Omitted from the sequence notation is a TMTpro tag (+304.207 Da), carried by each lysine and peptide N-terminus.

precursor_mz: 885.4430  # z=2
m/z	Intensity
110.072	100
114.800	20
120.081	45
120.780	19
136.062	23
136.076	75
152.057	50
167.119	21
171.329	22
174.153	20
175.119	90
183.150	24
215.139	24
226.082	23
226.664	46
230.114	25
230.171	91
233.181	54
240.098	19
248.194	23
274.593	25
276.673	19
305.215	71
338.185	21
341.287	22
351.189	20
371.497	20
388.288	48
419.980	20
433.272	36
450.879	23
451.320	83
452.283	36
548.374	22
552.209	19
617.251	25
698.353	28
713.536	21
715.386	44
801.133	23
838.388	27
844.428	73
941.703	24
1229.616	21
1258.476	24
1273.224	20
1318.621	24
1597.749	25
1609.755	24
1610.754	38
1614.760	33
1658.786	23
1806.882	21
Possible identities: {"FMDLDELQNQGR": "90%"}
Modifications: only the fixed ones; Formula: C69[13C]7H121N19[15N]2O25S; Calculated monoisotopic mass: 1768.8739 Da; Cleavages seen: 5 of 11; Source protein: Ubiquitin carboxyl-terminal hydrolase 54 (USP54, Q70EL1); Protein positions: 778-789
Explained peaks:
F immonium	120.08
y(1)	175.12
whole tag	305.22
b(1)	452.28
b(3)	698.35
y(6)	715.39
y(7)	844.43

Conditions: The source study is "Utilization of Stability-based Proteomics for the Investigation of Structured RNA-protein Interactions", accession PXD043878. This sample is of Homo sapiens origin. Cleavage enzyme: trypsin. Setup: Orbitrap Exploris 480, HCD.